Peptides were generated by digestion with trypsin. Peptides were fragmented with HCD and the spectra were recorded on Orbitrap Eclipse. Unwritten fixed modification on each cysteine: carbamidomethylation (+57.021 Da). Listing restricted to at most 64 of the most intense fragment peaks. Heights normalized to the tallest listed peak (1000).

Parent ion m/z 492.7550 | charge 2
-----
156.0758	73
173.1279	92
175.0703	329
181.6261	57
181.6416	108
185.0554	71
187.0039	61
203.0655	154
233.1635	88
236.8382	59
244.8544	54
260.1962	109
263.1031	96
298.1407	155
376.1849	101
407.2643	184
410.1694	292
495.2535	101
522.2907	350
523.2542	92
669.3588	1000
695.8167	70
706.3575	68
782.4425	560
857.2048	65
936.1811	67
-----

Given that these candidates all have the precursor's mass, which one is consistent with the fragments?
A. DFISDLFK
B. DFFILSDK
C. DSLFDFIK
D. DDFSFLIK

Answer: C
Matches (b and y ions) = 4 for A, 3 for B, 6 for C and 1 for D.

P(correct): 0.99
Fragment matches: 175.0703: a2; 185.0554: b2-H2O; 203.0655: b2; 260.1962: y2; 263.1031: int FD; 298.1407: b3-H2O; 376.1849: int LFD; 407.2643: y3; 410.1694: int FDF; 522.2907: y4; 523.2542: int LFDF; 669.3588: y5; 782.4425: y6